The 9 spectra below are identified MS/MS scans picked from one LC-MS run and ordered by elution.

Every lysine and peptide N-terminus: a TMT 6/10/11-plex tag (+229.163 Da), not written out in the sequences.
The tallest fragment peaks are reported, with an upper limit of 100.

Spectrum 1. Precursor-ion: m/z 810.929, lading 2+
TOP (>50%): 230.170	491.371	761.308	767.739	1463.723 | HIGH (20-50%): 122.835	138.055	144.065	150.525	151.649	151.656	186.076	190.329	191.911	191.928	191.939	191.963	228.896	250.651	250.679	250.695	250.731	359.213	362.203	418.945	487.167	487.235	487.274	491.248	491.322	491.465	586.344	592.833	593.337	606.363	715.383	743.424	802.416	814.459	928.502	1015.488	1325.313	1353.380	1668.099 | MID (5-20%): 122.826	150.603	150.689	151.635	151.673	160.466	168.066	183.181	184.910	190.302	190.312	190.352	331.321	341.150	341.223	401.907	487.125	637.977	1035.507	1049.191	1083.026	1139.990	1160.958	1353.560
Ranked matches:
* EQVEANDTEK (0.90)
Modifications: only the fixed ones; Bond coverage: 5 of 9; Species: Lacticaseibacillus rhamnosus; Precursor neutral mass: 1619.843 Da; Stretches of unproven order: A5-D7, T8-K10
Assignments:
mz,ion
230.170,whole tag
359.213,b1
487.274,b2
586.344,b3
606.363,y3
715.383,b4
802.416,precursor-NH3^2
1015.488,b7
1035.507,y7

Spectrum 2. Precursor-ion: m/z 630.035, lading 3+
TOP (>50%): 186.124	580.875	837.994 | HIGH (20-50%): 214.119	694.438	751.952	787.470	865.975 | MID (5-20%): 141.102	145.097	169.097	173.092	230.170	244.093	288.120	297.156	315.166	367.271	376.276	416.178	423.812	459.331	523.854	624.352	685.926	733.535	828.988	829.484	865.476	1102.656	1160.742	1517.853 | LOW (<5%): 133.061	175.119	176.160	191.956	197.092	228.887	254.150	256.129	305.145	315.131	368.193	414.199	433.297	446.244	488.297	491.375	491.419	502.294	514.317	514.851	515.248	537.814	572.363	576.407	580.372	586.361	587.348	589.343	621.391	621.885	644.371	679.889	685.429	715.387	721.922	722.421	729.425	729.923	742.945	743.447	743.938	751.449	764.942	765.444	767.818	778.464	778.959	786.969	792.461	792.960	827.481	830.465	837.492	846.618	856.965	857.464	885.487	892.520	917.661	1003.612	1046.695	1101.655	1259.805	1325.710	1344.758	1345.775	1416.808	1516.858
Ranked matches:
* TDKAEAVNAVANAR (0.90)
Modifications: only the fixed ones; Bond coverage: 9 of 13; Precursor neutral mass: 1887.083 Da; Stretches of unproven order: T1-D2, K3-E5, N12-A13
Assignments:
mz,ion
175.119,y1
230.170,whole tag
446.244,b2
502.294,b5^2
537.814,b6^2
587.348,b7^2
624.352,precursor-NH3^3
644.371,b8^2
679.889,b9^2
715.387,y7
721.922,y12^2
722.421,y12^2 13C
729.425,b10^2
729.923,b10^2 13C
764.942,b11^2
765.444,b11^2 13C
885.487,y9

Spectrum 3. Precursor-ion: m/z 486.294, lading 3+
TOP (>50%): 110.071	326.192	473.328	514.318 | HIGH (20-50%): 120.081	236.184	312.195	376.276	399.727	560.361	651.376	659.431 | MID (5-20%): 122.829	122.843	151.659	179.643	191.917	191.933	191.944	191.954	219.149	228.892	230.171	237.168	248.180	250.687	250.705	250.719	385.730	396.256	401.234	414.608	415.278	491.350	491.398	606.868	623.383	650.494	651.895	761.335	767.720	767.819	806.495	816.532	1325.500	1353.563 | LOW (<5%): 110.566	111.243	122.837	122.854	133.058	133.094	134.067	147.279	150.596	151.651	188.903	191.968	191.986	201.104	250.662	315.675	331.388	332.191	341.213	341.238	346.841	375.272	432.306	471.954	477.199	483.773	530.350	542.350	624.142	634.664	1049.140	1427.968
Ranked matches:
* GNIHFVSPK (0.99)
Modifications: only the fixed ones; Bond coverage: 7 of 8; Species: Lacticaseibacillus rhamnosus; Precursor neutral mass: 1455.860 Da; Stretches of unproven order: G1-N2
Assignments:
mz,ion
110.071,H immonium
120.081,F immonium
230.171,whole tag
237.168,y2^2
326.192,b4^2
376.276,y1
399.727,b5^2
401.234,b2
473.328,y2
483.773,b7-H2O^2
514.318,b3
542.350,y3-H2O
560.361,y3
623.383,a4
651.376,b4
659.431,y4
806.495,y5

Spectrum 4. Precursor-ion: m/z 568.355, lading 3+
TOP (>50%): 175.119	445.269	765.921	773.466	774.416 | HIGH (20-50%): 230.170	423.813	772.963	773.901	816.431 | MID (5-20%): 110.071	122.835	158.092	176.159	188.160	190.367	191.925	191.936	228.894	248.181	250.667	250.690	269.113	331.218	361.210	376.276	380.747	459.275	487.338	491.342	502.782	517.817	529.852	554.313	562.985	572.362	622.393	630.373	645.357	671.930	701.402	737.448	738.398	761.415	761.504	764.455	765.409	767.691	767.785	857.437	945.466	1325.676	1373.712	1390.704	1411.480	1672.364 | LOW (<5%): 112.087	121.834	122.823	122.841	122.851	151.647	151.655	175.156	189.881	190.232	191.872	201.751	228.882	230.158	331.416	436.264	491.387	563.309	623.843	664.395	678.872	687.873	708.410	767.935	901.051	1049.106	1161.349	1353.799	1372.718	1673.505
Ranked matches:
* MVANPDIKK (0.90)
Modifications: only the fixed ones; Bond coverage: 5 of 8; Precursor neutral mass: 1702.043 Da; Stretches of unproven order: A3-N4, P5-D6, I7-K8
Assignments:
mz,ion
230.170,whole tag
361.210,b1
376.276,y1
423.813,y3^2
529.852,y5^2
622.393,y7^2
645.357,b4
664.395,b8^2
671.930,y8^2
857.437,b6
Another precursor seems to contribute: TQLEDELKDR, 3+, precursor 568.99. Ions: y1 175.119, b2 459.275, b3 572.362, b4 701.402, b5 816.431, b6 945.466

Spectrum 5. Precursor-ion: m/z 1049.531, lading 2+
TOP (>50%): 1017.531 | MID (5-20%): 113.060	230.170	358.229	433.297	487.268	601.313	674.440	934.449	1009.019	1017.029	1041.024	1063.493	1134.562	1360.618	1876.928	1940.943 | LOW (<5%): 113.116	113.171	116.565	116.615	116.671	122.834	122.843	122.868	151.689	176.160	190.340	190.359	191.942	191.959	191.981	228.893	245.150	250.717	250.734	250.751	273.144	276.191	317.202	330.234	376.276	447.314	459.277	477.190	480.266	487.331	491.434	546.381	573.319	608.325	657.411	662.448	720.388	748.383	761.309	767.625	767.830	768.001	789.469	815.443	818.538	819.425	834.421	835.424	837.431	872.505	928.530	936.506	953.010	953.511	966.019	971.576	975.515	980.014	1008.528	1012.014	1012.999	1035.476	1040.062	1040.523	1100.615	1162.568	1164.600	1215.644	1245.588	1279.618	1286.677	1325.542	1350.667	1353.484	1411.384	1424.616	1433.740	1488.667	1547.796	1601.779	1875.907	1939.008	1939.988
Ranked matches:
* QENFADEVM[+15.9949]DQIKG (0.99)
Modifications: oxidation on M9; Bond coverage: 13 of 13; Species: Lacticaseibacillus rhamnosus; Precursor neutral mass: 2097.047 Da; Stretches of unproven order: none
Assignments:
mz,ion
230.170,whole tag
330.234,a1
358.229,b1
433.297,y2
459.277,a2
487.268,b2
546.381,y3
573.319,a3
601.313,b3
657.411,y4-NH3
674.440,y4
720.388,a4
748.383,b4
789.469,y5
819.425,b5
872.505,y6-CH4SO
934.449,b6
936.506,y6
971.576,y7-CH4SO
1012.014,b13^2
1017.531,precursor-CH4SO^2
1040.523,precursor-H2O^2
1041.024,precursor-NH3^2
1063.493,b7
1100.615,y8-CH4SO
1134.562,a8
1162.568,b8
1164.600,y8
1215.644,y9-CH4SO
1245.588,b9-CH4SO
1279.618,y9
1286.677,y10-CH4SO
1350.667,y10
1360.618,b10-CH4SO
1424.616,b10
1433.740,y11-CH4SO
1547.796,y12-CH4SO

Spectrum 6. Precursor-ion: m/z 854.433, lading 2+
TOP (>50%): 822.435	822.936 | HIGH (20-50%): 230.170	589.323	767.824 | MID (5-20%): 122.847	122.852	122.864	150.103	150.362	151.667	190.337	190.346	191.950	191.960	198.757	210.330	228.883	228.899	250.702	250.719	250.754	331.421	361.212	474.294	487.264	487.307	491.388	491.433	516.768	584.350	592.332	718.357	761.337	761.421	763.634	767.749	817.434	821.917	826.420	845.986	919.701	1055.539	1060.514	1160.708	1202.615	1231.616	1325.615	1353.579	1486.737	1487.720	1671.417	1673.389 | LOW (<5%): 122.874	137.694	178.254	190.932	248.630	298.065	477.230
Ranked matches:
* MLDEVGADAVM[+15.9949]VGR (0.90)
Modifications: oxidation on M11; Bond coverage: 6 of 13; Species: Lacticaseibacillus rhamnosus; Precursor neutral mass: 1706.851 Da; Stretches of unproven order: G6-D8, A9-R14
Assignments:
mz,ion
230.170,whole tag
361.212,b1
474.294,b2
584.350,y6-CH4SO
589.323,b3
718.357,b4
817.434,b5
822.435,precursor-CH4SO^2
822.936,precursor-CH4SO^2 13C
1060.514,b8

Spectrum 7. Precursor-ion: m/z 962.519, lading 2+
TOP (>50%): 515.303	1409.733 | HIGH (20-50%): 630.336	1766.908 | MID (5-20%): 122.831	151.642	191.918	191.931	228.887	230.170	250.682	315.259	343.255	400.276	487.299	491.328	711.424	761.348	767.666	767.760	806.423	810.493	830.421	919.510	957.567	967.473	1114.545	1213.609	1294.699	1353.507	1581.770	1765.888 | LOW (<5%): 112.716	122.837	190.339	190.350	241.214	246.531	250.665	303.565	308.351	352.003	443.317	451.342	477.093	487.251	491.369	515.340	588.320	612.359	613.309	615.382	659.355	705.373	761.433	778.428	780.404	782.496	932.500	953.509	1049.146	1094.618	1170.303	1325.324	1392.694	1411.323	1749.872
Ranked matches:
* LGDPVVFHAEPGFGPR (0.99)
Modifications: only the fixed ones; Bond coverage: 9 of 15; Precursor neutral mass: 1923.023 Da; Stretches of unproven order: A9-E10, P11-R16
Assignments:
mz,ion
230.170,whole tag
315.259,a1
343.255,b1
400.276,b2
515.303,b3
612.359,b4
613.309,y6-NH3
630.336,y6
705.373,y13^2
711.424,b5
782.496,a6
810.493,b6
830.421,y8
953.509,precursor-H2O^2
957.567,b7
967.473,y9
1094.618,b8
1114.545,y10
1213.609,y11
1294.699,b10
1409.733,y13
1581.770,y15

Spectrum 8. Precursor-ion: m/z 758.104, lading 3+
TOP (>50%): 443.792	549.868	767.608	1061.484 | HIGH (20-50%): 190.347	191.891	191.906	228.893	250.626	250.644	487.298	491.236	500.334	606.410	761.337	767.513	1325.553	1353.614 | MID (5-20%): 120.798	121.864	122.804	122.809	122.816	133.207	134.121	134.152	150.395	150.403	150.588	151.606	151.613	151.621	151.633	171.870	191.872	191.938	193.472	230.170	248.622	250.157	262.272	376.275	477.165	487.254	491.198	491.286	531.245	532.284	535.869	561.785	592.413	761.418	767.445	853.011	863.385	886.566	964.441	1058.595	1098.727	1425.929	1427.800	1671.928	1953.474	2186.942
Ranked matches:
* KALDLVLPTTDDASAQR (0.90)
Modifications: only the fixed ones; Bond coverage: 7 of 16; Precursor neutral mass: 2271.290 Da; Stretches of unproven order: K1-D4, T10-D12, A13-R17
Assignments:
mz,ion
230.170,whole tag
443.792,b4^2
500.334,b5^2
531.245,y10^2
532.284,y5
549.868,b6^2
606.410,b7^2
863.385,y8
964.441,y9
1061.484,y10
1098.727,b6

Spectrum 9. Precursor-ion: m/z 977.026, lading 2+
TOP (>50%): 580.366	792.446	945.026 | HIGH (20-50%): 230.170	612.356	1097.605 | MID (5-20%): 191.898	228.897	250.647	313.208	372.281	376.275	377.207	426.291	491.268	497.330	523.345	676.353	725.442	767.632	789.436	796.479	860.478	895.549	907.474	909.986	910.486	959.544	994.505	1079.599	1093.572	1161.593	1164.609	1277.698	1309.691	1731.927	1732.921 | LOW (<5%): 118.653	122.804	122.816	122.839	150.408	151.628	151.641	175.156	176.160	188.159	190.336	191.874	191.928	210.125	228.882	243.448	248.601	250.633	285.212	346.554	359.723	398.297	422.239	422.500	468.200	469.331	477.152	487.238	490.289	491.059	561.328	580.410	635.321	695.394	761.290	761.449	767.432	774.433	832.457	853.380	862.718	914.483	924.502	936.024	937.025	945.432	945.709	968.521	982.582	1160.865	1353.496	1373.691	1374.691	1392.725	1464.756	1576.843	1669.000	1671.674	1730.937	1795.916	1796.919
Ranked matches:
* M[+15.9949]LADLAVSDPDGFK (0.99)
Modifications: oxidation on M1; Bond coverage: 13 of 13; Species: Lacticaseibacillus rhamnosus; Precursor neutral mass: 1952.037 Da; Stretches of unproven order: none
Assignments:
mz,ion
230.170,whole tag
376.275,y1
377.207,b1
426.291,b2-CH4SO
490.289,b2
497.330,b3-CH4SO
523.345,y2
561.328,b3
580.366,y3
612.356,b4-CH4SO
676.353,b4
695.394,y4
725.442,b5-CH4SO
761.449,a5
774.433,y5-H2O
789.436,b5
792.446,y5
796.479,b6-CH4SO
860.478,b6
895.549,b7-CH4SO
907.474,y6
945.026,precursor-CH4SO^2
959.544,b7
968.521,precursor-NH3^2
982.582,b8-CH4SO
994.505,y7
1093.572,y8
1097.605,b9-CH4SO
1161.593,b9
1164.609,y9
1277.698,y10
1309.691,b11-CH4SO
1373.691,b11
1374.691,b11 13C
1392.725,y11
1576.843,y13

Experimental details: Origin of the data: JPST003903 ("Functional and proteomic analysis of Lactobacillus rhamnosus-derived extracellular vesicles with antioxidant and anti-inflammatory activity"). The sample was obtained from Lacticaseibacillus rhamnosus. The study compares the proteomes of naturally secreted extracellular vesicles (EVs) and artificially generated cell-derived vesicles (CDVs) from a water kefir isolate of Lactobacillus rhamnosus. The vesicle types were also compared in antioxidant and anti-inflammatory cell assays. Six samples were TMT 6-plex labelled and pooled into one LC-MS/MS run. Conditions of this sample: strain: BS-Pro-8 (KCTC 15876BP); material: bacterial vesicles (extracellular vesicles and cell-derived vesicles, pooled); method: TMT 6-plex, nano-LC C18, Orbitrap Exploris 480; tmt channels: extracellular vesicles and cell-derived vesicles. Peptides were generated by digestion with trypsin. Fragmentation technique: HCD.